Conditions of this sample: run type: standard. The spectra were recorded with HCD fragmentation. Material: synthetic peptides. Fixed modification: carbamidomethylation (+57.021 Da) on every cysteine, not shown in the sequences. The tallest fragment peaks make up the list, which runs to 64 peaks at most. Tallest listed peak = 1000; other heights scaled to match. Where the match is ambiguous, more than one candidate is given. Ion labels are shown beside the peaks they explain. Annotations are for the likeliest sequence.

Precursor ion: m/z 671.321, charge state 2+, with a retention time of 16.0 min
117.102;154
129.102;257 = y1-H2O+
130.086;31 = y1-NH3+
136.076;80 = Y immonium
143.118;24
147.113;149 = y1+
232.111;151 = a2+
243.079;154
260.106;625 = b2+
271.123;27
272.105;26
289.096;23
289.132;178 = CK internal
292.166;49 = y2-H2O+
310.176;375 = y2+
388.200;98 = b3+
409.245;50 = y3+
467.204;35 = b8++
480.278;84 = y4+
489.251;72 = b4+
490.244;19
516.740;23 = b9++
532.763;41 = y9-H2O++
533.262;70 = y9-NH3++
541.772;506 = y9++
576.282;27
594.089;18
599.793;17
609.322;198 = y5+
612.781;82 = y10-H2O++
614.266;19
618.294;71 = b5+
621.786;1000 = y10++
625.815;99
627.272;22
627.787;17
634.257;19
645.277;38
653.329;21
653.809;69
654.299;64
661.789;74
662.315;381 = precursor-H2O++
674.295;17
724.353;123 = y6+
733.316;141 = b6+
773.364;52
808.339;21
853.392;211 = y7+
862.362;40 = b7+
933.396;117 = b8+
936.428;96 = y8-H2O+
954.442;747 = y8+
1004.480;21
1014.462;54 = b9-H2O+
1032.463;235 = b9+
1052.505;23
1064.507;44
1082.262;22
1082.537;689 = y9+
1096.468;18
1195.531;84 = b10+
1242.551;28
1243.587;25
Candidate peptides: {"VCKTEDEAVYK": 0.99}
PTMs: only the fixed ones; Molecular formula: C57H92N14O21S; Calculated monoisotopic mass: 1340.6282 Da; Explained intensity: 86%; Order not fixed by the main ion series: none